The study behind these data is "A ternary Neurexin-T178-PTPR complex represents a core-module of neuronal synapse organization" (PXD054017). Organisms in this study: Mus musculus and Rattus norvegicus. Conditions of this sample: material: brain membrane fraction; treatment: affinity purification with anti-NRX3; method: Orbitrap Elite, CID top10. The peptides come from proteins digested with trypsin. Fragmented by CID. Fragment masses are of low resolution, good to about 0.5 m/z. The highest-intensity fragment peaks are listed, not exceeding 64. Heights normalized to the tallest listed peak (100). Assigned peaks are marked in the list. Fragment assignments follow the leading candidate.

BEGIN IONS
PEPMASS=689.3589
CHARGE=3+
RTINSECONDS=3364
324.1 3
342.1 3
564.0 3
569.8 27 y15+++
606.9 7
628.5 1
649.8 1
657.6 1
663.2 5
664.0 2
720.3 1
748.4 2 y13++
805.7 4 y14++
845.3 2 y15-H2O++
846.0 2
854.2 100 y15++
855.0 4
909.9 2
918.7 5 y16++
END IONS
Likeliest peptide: (fo)-TTEPNGLILFTHGKPQER, probability 30%; else other, probability 70%